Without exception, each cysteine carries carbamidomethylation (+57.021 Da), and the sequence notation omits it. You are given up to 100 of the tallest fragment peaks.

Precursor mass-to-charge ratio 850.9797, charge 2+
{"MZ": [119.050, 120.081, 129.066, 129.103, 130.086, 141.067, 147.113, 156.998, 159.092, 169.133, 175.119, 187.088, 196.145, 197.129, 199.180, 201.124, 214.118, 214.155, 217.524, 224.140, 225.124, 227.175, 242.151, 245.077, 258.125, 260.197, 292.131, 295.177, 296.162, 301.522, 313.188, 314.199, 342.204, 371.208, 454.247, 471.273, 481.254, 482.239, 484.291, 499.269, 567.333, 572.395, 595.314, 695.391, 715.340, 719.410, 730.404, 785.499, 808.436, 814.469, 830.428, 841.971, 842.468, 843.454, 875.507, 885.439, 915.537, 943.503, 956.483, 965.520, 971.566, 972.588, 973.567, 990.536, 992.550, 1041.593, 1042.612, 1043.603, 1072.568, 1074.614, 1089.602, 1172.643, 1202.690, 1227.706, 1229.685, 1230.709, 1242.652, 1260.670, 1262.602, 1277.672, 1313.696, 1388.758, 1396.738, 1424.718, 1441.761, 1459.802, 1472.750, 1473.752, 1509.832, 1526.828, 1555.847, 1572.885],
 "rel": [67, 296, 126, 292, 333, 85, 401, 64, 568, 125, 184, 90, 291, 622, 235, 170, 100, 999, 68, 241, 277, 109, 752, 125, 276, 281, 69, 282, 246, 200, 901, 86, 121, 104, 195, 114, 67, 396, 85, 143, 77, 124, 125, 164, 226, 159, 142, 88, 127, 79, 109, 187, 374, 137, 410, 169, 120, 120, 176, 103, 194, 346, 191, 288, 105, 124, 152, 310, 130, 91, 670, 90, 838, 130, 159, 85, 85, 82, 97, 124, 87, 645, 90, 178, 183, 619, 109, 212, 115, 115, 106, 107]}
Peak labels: 147.113 -> y1+ +K, 260.197 -> y2+ +I, 719.410 -> y6+, 875.507 -> y7+ +R, 990.536 -> y8+ +D, 1089.602 -> y9+ +V, 1202.690 -> y10+ +L, 1388.758 -> y11+ +W, 1459.802 -> y12+ +A, 730.404 -> y12++, 1572.885 -> y13+ +L, 242.151 -> b2+ +QL, 313.188 -> b3+ +A, 499.269 -> b4+ +W, 1441.761 -> b12+, 129.103 -> y1-H2O+, 130.086 -> y1-NH3+, 1072.568 -> y9-NH3+, 1555.847 -> y13-NH3+, 224.140 -> b2-H2O+, 225.124 -> b2-NH3+, 295.177 -> b3-H2O+, 296.162 -> b3-NH3+, 481.254 -> b4-H2O+, 482.239 -> b4-NH3+, 808.436 -> b7-H2O+, 965.520 -> b8-NH3+, 1277.672 -> b11-NH3+, 1424.718 -> b12-NH3+, 214.155 -> a2+, 471.273 -> a4+, 841.971 -> precursor-H2O++, 842.468 -> precursor-NH3++, 258.125 -> internal-AW, 371.208 -> internal-LAW, 484.291 -> internal-LAWL, 120.081 -> F immonium, 159.092 -> W immonium
Top candidate: QLAWLVDRPNTFIK, probability 0.99
Modifications: none | Chemical formula: C80H125N21O20 | Calculated mass: 1699.9410 Da | Matched intensity: 61% | Bonds covered: 10 of 13 | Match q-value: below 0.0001 | Source protein: Transaldolase (tal, A0ABY6I3E7) | Position in protein: 127-140 | Measured neutral mass: 1699.945 Da

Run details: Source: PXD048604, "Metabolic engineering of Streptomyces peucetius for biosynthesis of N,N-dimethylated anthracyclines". Biological source: Streptomyces peucetius subsp. caesius. The digesting enzyme was trypsin. MS instrument: Q Exactive HF | fragmentation: HCD.